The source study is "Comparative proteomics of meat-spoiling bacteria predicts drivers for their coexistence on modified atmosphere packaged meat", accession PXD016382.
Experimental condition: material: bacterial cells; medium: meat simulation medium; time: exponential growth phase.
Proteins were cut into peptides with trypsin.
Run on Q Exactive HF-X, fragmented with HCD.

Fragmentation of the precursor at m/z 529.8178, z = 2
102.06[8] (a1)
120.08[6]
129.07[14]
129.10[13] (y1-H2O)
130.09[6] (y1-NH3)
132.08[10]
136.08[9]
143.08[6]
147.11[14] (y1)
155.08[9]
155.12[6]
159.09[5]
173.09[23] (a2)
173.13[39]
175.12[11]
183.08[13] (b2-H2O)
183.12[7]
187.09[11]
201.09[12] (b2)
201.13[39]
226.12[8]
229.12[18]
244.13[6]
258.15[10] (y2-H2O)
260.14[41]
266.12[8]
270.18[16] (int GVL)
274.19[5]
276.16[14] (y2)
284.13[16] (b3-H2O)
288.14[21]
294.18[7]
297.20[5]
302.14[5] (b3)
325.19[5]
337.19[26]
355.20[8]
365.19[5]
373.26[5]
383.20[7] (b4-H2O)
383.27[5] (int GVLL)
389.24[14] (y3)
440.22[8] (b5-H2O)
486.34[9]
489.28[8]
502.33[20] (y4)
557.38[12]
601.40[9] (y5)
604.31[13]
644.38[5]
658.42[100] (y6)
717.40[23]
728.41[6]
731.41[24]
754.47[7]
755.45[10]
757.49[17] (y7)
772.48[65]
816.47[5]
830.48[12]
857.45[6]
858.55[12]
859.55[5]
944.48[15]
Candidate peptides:
1) EATVGVLLEK | confident, 99%
Mods: none; Monoisotopic mass: 1057.6019 Da; Backbone bonds with an ion: 8 of 9; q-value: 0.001; From protein: Fur family transcriptional regulator (RAK27_17420, A0AAW9KE82); Location: 27-36